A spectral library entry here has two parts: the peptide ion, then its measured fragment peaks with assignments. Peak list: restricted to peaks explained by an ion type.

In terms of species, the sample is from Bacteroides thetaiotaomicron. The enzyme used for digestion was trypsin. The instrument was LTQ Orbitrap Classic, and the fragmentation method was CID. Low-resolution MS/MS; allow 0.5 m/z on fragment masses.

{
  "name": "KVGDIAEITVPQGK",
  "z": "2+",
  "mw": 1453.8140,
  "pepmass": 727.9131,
  "mz": [382.21, 400.24, 411.32, 429.33, 430.30, 513.45, 528.38, 584.43, 629.41, 713.41, 719.01, 719.71, 742.52, 826.52, 827.60, 871.53, 927.49, 928.66, 942.52, 943.55, 998.59, 1008.58, 1026.59, 1027.69, 1055.62, 1056.72, 1227.68, 1228.64, 1251.69, 1326.66, 1327.81],
  "y": [4, 14, 14, 88, 10, 8, 11, 6, 19, 14, 11, 17, 11, 26, 6, 12, 11, 4, 23, 7, 4, 16, 100, 32, 21, 6, 15, 8, 6, 15, 6],
  "ann": ["b4-H2O", "b4", "y4-H2O", "y4", "y4 M+1", "b5", "y5", "b6", "y6", "b7", "parent-H2O++", "parent-NH3++", "y7", "b8", "b8 M+1", "y8", "b9", "b9 M+1", "y9", "y9 M+1", "a10", "b10-H2O", "b10", "b10 M+1", "y10", "y10 M+1", "y12", "y12 M+1", "b12", "y13", "y13 M+1"]
}
Estimated probability: 99%

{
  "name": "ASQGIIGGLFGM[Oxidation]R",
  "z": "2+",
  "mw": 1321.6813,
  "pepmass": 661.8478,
  "mz": [344.10, 379.26, 439.26, 457.26, 526.31, 552.34, 570.32, 582.93, 609.47, 627.50, 639.50, 653.02, 684.46, 696.42, 753.43, 754.52, 779.49, 797.46, 866.50, 867.52, 926.55, 944.49, 979.66, 1036.56],
  "y": [4, 17, 10, 19, 31, 16, 31, 17, 7, 13, 11, 32, 4, 38, 100, 9, 6, 18, 82, 6, 4, 21, 6, 15],
  "ann": ["b4", "y3", "b5-H2O", "b5", "y4", "b6-H2O", "b6", "y11++", "b7-H2O", "b7", "y5", "parent-H2O++", "b8", "y6", "y7", "y7 M+1", "b9-H2O", "b9", "y8", "y8 M+1", "b10-H2O", "b10", "y9", "y10"]
}
Estimated probability: 99%